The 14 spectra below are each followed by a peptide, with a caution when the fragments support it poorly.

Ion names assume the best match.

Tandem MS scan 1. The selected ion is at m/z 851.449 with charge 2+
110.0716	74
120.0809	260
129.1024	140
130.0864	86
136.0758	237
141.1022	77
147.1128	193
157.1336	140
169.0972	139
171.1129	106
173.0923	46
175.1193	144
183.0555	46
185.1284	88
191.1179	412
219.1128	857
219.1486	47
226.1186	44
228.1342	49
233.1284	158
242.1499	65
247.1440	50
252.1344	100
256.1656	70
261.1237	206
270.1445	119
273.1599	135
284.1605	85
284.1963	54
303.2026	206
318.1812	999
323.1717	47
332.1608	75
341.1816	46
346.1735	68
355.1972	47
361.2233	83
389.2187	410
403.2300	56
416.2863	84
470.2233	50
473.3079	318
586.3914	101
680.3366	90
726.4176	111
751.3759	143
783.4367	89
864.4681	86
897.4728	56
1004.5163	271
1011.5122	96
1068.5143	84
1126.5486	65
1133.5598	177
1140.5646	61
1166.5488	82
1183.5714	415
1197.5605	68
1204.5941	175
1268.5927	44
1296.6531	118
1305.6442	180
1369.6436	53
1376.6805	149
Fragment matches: none
Candidate: no peptide assigned

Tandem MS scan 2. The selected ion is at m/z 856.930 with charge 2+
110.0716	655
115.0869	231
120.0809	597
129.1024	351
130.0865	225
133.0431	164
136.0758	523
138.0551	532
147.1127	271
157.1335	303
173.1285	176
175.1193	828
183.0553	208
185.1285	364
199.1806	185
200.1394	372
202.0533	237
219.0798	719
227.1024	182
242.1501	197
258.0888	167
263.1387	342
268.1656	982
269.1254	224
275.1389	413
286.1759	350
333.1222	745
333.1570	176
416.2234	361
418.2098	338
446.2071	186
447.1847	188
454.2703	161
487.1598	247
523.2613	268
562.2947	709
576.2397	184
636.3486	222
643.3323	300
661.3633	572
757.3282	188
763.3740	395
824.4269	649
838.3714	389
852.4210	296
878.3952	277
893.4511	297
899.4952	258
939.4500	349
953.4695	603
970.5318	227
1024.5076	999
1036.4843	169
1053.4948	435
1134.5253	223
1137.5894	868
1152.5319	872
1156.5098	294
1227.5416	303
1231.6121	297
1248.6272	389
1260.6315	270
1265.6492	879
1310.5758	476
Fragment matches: none
Candidate: unknown

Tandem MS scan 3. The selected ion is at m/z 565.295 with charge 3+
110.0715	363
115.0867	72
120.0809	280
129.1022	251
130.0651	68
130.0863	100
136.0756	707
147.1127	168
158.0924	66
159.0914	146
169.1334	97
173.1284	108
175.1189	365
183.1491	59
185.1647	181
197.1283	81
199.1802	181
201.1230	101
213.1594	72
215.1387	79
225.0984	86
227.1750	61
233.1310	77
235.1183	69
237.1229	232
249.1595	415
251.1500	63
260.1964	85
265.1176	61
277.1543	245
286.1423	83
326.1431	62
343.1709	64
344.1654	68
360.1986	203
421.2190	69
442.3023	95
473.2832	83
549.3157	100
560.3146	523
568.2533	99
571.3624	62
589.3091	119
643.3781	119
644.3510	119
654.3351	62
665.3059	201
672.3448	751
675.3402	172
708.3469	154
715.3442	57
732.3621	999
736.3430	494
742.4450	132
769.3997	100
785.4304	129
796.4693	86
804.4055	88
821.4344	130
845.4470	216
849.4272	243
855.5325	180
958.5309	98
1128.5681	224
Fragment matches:
110.0715 imm(H)
158.0924 y1-NH3
175.1189 y1
343.1709 y3-NH3
360.1986 y3
473.2832 y4
708.3469 a7
736.3430 b7
821.4344 a8
845.4470 y8
849.4272 b8
958.5309 y9
Candidate: [Acetyl]-AAHSPVMLVGDTLGQR
How sure: moderate, 70%

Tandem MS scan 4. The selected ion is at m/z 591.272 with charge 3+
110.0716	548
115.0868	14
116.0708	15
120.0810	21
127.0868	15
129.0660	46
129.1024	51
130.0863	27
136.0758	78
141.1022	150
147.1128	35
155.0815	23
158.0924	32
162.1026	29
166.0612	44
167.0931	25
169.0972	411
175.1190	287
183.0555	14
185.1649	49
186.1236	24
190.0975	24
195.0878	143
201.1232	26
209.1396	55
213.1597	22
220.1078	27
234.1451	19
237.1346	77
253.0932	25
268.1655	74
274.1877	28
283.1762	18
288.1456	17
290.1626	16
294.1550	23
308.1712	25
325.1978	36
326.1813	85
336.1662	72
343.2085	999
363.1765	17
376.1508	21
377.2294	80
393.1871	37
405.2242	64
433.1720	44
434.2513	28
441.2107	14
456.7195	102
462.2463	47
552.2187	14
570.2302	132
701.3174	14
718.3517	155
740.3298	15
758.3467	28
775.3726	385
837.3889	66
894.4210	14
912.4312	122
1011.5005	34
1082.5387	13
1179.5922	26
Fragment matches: none
Candidate: no reliable match

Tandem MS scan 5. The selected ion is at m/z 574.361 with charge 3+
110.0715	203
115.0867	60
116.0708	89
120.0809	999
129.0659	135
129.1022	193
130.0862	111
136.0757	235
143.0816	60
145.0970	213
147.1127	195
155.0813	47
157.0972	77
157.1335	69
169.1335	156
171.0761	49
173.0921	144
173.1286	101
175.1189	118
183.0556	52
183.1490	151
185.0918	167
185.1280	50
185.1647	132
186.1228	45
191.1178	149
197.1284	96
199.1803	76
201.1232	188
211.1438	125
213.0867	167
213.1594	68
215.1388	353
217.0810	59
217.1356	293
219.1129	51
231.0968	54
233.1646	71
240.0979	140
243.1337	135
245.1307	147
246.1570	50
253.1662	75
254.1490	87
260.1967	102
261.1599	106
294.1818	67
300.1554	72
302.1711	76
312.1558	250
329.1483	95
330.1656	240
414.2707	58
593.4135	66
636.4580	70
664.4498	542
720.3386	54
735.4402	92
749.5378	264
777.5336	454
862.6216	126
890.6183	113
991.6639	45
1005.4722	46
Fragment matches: none
Candidate: unidentified

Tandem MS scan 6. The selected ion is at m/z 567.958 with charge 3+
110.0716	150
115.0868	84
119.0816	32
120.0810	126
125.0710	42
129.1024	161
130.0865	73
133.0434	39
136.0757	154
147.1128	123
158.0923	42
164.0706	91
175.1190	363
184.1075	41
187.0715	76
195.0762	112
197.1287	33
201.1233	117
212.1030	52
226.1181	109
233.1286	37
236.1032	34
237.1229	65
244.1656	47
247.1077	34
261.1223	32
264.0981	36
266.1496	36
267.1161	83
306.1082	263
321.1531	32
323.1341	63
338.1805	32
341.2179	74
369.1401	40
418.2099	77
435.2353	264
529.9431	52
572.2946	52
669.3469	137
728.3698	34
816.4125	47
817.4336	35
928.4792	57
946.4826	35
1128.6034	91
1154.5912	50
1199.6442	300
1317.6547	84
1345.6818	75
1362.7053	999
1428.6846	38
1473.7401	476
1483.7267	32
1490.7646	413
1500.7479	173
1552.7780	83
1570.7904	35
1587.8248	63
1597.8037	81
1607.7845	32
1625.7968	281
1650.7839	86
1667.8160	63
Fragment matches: none
Candidate: unassigned

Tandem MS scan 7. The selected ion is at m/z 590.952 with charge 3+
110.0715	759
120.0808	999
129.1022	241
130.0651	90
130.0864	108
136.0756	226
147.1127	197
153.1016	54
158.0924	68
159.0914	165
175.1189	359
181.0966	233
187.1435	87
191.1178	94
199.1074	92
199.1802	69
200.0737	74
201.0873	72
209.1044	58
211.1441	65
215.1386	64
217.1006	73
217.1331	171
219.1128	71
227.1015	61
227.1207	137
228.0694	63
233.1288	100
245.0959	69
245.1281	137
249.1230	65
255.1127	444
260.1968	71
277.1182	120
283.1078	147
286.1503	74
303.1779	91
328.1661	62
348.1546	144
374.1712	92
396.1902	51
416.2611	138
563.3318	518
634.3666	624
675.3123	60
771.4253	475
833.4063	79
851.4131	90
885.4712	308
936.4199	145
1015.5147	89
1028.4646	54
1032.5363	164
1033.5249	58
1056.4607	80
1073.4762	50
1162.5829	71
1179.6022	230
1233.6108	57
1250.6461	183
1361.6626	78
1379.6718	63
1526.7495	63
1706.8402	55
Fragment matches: none
Candidate: no reliable match

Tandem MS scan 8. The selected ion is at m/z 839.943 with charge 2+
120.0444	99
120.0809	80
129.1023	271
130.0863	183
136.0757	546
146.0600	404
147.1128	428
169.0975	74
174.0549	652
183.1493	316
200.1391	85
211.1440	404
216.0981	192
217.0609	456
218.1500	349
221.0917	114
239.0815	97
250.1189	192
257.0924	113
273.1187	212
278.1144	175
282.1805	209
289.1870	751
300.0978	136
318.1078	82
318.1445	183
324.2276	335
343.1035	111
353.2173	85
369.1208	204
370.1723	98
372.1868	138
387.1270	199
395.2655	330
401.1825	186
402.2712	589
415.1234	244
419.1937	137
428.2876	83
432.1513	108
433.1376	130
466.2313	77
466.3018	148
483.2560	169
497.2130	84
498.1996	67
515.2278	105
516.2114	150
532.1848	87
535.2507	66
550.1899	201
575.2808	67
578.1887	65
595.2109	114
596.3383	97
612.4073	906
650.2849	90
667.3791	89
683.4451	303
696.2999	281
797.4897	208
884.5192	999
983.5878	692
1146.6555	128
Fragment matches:
129.1023 y1-H2O
130.0863 y1-NH3
136.0757 imm(Y)
147.1128 y1
169.0975 b2
200.1391 y2-H2O
218.1500 y2
282.1805 b3
395.2655 b4
596.3383 b6
Candidate: APILNSTAVGTYLC[Carbamidomethyl]AK
How sure: very low, 35%

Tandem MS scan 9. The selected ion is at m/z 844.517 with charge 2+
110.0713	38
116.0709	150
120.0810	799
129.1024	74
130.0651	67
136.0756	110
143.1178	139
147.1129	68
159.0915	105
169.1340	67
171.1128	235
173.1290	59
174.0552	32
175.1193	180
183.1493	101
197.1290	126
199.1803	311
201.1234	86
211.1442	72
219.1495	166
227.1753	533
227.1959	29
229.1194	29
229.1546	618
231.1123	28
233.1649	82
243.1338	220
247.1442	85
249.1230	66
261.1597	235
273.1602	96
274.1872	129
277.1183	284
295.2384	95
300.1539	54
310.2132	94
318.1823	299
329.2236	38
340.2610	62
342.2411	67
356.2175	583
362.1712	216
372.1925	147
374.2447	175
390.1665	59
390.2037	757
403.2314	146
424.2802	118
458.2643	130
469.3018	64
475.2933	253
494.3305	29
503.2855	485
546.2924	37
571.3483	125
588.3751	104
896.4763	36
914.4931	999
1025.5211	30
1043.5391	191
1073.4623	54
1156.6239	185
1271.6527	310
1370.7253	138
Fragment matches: none
Candidate: unassigned

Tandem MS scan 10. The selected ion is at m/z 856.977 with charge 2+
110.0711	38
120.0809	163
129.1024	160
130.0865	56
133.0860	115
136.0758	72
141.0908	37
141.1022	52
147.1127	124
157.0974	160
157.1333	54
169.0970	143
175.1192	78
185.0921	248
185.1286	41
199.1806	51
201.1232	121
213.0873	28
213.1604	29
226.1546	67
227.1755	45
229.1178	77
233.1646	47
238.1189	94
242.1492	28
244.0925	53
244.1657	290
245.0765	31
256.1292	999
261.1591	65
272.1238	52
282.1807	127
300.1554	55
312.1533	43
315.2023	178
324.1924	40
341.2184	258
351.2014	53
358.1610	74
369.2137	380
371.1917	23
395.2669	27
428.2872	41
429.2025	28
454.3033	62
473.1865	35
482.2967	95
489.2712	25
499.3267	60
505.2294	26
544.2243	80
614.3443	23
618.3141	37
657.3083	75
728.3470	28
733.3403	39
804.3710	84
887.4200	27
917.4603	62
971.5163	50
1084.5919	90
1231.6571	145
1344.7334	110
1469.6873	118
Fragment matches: none
Candidate: not identified

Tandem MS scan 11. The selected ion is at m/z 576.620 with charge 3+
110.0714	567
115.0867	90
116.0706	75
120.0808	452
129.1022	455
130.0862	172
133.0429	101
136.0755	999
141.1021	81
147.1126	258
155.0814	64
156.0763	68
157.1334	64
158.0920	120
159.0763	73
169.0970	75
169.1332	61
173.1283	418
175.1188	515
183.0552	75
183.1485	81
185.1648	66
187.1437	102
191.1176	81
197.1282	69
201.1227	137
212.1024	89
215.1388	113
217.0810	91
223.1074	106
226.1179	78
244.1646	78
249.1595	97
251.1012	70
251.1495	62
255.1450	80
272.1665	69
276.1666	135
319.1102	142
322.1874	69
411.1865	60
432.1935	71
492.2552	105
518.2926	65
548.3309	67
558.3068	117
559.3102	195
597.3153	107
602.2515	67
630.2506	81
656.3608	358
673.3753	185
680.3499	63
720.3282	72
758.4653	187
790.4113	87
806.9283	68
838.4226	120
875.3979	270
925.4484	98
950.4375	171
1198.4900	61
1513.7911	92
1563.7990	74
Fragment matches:
110.0714 imm(H)
129.1022 y1-H2O
130.0862 y1-NH3
136.0755 imm(Y)
147.1126 y1
251.1012 a2
411.1865 internal PPSE
559.3102 y5
630.2506 b5
656.3608 y6
Candidate: YDDHVVTEIPPSEVK
How sure: moderate, 80%

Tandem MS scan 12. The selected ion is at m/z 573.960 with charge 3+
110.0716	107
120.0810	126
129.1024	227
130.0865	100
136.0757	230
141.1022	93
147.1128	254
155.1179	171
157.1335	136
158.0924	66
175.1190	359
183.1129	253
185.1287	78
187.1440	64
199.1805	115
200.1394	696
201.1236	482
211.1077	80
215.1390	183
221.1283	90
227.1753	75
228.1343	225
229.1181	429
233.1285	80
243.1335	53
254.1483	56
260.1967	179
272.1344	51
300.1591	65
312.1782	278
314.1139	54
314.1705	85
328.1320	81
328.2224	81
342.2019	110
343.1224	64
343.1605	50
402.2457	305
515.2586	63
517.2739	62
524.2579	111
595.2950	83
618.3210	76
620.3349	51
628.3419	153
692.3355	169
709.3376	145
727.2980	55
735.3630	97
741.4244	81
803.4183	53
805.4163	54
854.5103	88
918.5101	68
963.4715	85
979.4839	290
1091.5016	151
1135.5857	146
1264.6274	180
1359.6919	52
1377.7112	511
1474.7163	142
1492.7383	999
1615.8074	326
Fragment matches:
120.0810 imm(F)
158.0924 y1-NH3
175.1190 y1
402.2457 y3
1091.5016 b9
Candidate: KLQTDFDNELNNLR
How sure: low, 55%

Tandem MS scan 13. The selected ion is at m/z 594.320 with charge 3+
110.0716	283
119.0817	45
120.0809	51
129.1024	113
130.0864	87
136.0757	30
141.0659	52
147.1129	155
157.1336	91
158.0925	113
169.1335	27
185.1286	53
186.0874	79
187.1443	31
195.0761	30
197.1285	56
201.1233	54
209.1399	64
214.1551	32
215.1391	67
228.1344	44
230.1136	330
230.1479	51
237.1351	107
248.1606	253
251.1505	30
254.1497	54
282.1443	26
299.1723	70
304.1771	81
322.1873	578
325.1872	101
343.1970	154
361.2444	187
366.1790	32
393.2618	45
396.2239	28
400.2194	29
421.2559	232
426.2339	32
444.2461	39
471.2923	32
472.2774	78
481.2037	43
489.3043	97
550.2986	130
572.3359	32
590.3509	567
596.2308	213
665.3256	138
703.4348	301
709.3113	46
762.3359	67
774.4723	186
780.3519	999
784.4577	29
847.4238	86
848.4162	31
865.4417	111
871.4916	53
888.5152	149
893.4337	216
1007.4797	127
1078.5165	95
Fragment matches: none
Candidate: no peptide assigned

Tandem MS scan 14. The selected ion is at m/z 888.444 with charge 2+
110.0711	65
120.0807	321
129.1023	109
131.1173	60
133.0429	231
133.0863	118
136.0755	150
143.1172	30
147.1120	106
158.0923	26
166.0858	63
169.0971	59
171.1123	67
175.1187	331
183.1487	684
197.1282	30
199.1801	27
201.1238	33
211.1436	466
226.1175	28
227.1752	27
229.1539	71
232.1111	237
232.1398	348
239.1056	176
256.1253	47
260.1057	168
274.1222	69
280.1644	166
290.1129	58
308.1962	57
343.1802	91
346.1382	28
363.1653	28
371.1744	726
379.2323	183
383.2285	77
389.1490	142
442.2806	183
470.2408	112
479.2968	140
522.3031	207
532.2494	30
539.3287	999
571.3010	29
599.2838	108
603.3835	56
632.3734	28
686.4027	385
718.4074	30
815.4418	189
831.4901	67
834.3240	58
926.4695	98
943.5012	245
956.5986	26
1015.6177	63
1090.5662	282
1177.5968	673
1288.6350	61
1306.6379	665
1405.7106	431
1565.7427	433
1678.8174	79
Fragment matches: none
Candidate: not identified

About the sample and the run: Species listed for the study: Spodoptera frugiperda and Trichoplusia ni. Proteogenomic resource study building genome assemblies and gene predictions for the insect cell lines Sf21 (Spodoptera frugiperda) and High Five (Trichoplusia ni). Deep proteomes of each cell line were acquired to validate predicted genes; there is no experimental treatment. Enzyme: trypsin. These are deconvoluted peaks, so an ion of higher charge, the precursor included, can appear at its 1+ m/z.